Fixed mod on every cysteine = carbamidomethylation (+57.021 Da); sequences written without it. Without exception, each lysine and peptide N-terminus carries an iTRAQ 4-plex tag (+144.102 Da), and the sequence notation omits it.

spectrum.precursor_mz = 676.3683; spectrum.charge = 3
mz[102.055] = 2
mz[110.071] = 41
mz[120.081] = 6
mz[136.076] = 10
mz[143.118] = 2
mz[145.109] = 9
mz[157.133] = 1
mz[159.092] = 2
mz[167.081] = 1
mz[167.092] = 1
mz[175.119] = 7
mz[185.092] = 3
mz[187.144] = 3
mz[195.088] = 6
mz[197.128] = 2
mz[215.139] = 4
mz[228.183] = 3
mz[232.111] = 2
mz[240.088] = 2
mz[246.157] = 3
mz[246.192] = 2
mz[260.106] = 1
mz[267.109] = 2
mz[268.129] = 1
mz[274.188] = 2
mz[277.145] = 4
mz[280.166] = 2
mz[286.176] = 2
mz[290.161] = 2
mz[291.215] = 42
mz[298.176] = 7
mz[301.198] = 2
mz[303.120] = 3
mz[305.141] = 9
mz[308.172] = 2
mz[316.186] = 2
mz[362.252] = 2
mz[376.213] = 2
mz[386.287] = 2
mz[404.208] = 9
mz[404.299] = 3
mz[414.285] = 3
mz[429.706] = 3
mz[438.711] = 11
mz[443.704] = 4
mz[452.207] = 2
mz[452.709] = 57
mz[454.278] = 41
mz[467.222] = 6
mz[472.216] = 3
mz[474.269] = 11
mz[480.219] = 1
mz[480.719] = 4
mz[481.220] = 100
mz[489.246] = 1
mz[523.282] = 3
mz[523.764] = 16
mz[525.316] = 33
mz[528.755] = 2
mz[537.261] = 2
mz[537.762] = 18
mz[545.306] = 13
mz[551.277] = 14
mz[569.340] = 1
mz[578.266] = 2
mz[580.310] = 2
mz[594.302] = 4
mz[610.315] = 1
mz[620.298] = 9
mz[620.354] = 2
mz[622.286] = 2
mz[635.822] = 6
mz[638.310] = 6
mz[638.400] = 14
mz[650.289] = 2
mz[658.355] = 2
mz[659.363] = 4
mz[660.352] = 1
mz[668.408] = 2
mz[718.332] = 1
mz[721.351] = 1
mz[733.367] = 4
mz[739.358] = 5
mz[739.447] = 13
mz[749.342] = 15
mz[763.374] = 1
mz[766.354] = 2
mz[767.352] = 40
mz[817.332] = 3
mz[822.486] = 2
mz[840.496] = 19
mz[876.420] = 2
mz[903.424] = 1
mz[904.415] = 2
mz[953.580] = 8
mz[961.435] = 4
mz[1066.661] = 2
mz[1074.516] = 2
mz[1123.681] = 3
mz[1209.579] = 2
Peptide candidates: {"CVFSEHGLLTTLAYK": "99%"}
Cleavages seen: 14 of 14
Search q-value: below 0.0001
Source protein: Glycerol kinase 2 (Gk2, Q9WU65)
Residues the ladder does not order: none
Fragment annotation:
m/z 102.055: imm E
m/z 110.071: imm H
m/z 120.081: imm F
m/z 136.076: imm Y
m/z 145.109: intact tag
m/z 167.092: internal-HG-CO
m/z 187.144: internal-LT-CO
m/z 195.088: internal-HG
m/z 197.128: internal-LT-H2O
m/z 215.139: internal-LT
m/z 267.109: internal-EH
m/z 274.188: y1-NH3
m/z 277.145: a1
m/z 286.176: internal-TLA
m/z 291.215: y1
m/z 298.176: internal-LTT-H2O
m/z 305.141: b1
m/z 308.172: internal-HGL
m/z 316.186: internal-LTT
m/z 376.213: a2
m/z 404.208: b2
m/z 443.704: b6-H2O 2+
m/z 452.709: b6 2+
m/z 454.278: y2
m/z 472.216: b7-H2O 2+
m/z 481.220: b7 2+
m/z 523.282: a3
m/z 525.316: y3
m/z 528.755: b8-H2O 2+
m/z 537.762: b8 2+
m/z 551.277: b3
m/z 594.302: b9 2+
m/z 610.315: a4
m/z 620.298: b4-H2O
m/z 635.822: b10-H2O 2+
m/z 638.310: b4
m/z 638.400: y4
m/z 739.358: a5
m/z 739.447: y5
m/z 749.342: b5-H2O
m/z 767.352: b5
m/z 822.486: y6-H2O
m/z 840.496: y6
m/z 876.420: a6
m/z 904.415: b6
m/z 953.580: y7
m/z 961.435: b7
m/z 1066.661: y8
m/z 1074.516: b8
m/z 1123.681: y9

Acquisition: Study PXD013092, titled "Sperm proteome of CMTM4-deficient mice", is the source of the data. The sample under study is from Mus musculus. Digestion protease: trypsin. Analysis was carried out on Q Exactive.